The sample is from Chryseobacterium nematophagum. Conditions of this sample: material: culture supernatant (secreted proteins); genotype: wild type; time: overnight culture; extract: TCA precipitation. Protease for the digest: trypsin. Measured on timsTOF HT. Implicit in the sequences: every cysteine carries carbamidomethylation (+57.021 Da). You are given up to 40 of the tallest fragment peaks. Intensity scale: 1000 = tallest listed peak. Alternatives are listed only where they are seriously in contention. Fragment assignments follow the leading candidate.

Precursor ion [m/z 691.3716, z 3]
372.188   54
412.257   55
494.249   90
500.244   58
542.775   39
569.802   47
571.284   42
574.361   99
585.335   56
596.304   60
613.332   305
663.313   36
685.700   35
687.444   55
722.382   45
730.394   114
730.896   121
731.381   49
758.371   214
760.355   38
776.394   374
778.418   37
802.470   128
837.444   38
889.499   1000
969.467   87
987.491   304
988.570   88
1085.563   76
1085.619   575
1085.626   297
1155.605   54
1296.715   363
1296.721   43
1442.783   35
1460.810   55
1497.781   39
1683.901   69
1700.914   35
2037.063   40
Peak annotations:
y_5+	574.361
y_6+	687.444
y_7+	802.470
y_8+	889.499
y_9+	988.570
y_10+	1085.619
y_12+	1296.715
y_13++	730.394
y_15+	1700.914
b_4+	372.188
b_5+	500.244
b_6+	613.332
b_7+	776.394
b_9+	987.491
y_14-NH3++	778.418
y_15-NH3+	1683.901
b_6-NH3+	596.304
b_9-H2O+	969.467
a_6+	585.335
precursor-NH3+++	685.700
internal-GIQI	412.257
y_13++ isotope	730.896
Top hit: NSGIQIYPNPVSDILNVTK
Confidence: confident
Monoisotopic mass: 2071.0950 Da | Error: -1.0 ppm | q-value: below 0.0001 | Order not fixed by the main ion series: N1-I4, P8-N9, L15-K19